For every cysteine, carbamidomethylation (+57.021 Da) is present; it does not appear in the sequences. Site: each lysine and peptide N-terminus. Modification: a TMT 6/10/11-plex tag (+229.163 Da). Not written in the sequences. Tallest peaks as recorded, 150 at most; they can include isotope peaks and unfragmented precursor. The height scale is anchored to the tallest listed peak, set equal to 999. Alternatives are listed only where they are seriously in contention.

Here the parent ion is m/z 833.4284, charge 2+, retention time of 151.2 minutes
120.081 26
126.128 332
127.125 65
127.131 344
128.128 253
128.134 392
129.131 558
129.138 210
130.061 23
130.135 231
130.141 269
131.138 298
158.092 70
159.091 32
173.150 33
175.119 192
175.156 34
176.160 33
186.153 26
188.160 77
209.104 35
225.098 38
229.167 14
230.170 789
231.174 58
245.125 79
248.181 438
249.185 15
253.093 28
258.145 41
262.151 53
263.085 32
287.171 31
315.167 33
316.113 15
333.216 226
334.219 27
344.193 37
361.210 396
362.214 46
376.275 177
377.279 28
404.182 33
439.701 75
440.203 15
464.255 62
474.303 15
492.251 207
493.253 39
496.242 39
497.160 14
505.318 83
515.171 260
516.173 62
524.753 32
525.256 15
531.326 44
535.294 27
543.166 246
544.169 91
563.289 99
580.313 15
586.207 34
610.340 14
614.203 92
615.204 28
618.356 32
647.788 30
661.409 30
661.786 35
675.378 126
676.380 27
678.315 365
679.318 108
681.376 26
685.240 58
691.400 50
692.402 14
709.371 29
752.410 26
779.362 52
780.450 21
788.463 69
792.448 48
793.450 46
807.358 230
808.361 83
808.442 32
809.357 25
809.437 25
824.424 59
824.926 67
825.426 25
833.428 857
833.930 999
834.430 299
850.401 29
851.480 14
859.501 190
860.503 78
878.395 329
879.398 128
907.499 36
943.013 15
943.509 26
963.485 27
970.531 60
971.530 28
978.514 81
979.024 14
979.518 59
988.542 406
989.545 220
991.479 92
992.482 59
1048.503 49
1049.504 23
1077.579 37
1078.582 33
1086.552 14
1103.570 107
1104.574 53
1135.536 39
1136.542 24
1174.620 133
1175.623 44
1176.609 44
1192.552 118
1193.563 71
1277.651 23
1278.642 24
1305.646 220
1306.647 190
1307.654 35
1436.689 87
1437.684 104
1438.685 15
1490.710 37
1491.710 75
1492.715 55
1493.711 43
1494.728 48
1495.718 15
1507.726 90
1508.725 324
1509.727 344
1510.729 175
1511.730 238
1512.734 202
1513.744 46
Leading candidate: MMADEALGSGLVSR [high, 99%]
Molecular formula: C66[13C]4H121N18[15N]O23S2
Calculated mass: 1664.8429 Da
Precursor mass error: -0.4 ppm
Explained intensity: 69%
Backbone bonds with an ion: 13 of 13
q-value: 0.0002
From protein: Delta(3,5)-Delta(2,4)-dienoyl-CoA isomerase, mitochondrial (ECH1, Q13011)
Residues whose order the peaks leave open: none
Annotation: 126.128 (tag reporter) | 127.125 (tag reporter) | 127.131 (tag reporter) | 128.128 (tag reporter) | 128.134 (tag reporter) | 129.131 (tag reporter) | 129.138 (tag reporter) | 130.135 (tag reporter) | 130.141 (tag reporter) | 131.138 (tag reporter) | 158.092 (y1-NH3) | 175.119 (y1) | 230.170 (intact tag) | 231.174 (intact tag M+1) | 245.125 (y2-NH3) | 258.145 (int(LGS)) | 262.151 (y2) | 315.167 (int(LGSG)) | 316.113 (int(ADE)) | 333.216 (a1) | 334.219 (a1 M+1) | 344.193 (y3-NH3) | 361.210 (b1) | 362.214 (b1 M+1) | 464.255 (a2) | 474.303 (y4) | 492.251 (b2) | 493.253 (b2 M+1) | 531.326 (y5) | 535.294 (a3) | 563.289 (b3) | 618.356 (y6) | 675.378 (y7) | 676.380 (y7 M+1) | 678.315 (b4) | 679.318 (b4 M+1) | 779.362 (a5) | 788.463 (y8) | 807.358 (b5) | 808.361 (b5 M+1) | 824.424 (prec-H2O²⁺) | 824.926 (prec-H2O²⁺ M+1) | 825.426 (prec-H2O²⁺ M+2) | 833.428 (prec²⁺) | 833.930 (prec²⁺ M+1) | 834.430 (prec²⁺ M+2) | 850.401 (a6) | 859.501 (y9) | 860.503 (y9 M+1) | 878.395 (b6) | 879.398 (b6 M+1) | 963.485 (a7) | 970.531 (y10-H2O) | 971.530 (y10-H2O M+1) | 988.542 (y10) | 989.545 (y10 M+1) | 991.479 (b7) | 992.482 (b7 M+1) | 1048.503 (b8) | 1049.504 (b8 M+1) | 1086.552 (y11-NH3) | 1103.570 (y11) | 1104.574 (y11 M+1) | 1135.536 (b9) | 1136.542 (b9 M+1) | 1192.552 (b10) | 1193.563 (b10 M+1) | 1277.651 (a11) | 1305.646 (b11) | 1306.647 (b11 M+1) | 1307.654 (b11 M+2)

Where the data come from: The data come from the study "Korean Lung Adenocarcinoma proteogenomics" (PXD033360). Organism(s): Homo sapiens. Sample details: material: lung tissue; clinical group: never-smoker lung adenocarcinoma without EGFR or ALK alteration; extract: tryptic peptides, high-pH reversed-phase fraction, global proteome; fraction: 16. Proteolytic enzyme: trypsin. Fragmentation: HCD; instrument: Q Exactive.